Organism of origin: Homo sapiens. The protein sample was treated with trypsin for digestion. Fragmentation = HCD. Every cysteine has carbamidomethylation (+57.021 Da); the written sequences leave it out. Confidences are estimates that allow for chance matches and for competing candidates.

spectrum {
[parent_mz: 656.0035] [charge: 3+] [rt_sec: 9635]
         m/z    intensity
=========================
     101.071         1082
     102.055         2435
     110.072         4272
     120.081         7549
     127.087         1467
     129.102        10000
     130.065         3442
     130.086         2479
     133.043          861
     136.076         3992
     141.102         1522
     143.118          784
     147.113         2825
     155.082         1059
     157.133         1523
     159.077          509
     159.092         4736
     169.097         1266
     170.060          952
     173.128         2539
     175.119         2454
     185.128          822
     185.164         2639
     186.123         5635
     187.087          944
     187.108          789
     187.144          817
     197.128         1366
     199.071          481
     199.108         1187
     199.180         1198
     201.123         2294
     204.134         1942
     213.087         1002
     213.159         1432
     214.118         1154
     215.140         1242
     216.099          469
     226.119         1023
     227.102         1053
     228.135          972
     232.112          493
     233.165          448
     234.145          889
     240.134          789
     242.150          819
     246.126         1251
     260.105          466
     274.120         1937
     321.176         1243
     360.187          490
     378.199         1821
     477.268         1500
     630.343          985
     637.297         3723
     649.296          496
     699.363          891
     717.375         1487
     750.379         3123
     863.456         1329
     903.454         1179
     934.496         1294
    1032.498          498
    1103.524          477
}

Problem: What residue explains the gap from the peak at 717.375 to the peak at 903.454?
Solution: The step is 186.079; tryptophan (W) has residue mass 186.079 and matches it.

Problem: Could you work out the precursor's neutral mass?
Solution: 1964.989 Da; that is (m/z − 1.00728) times 3.

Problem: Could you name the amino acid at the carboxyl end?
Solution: Residue: lysine (K).

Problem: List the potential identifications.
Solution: KVDTSVSWEALICVGSSK (confidence 99%)

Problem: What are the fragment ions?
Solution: imm. E = 102.055 | y1-18 = 129.102 | y1-17 = 130.086 | imm. C(cam) = 133.043 | y1 = 147.113 | imm. W = 159.092 | y2 = 234.145 | y3 = 321.176 | y4-18 = 360.187 | y4 = 378.199 | y5 = 477.268 | b6 = 630.343 | y6 = 637.297 | b7-18 = 699.363 | b7 = 717.375 | y7 = 750.379 | y8 = 863.456 | b8 = 903.454 | y9 = 934.496 | b9 = 1032.498 | b10 = 1103.524

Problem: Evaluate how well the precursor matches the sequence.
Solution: Taking 656.0032 as the calculated m/z, the error equals +0.5 ppm.

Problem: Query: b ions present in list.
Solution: b6, b7, b8, b9 and b10.

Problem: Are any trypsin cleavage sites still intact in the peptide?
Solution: After K1; 1 in total.

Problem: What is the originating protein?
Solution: A-kinase anchor protein 12 (AKAP12, Q02952), residues 672 to 689.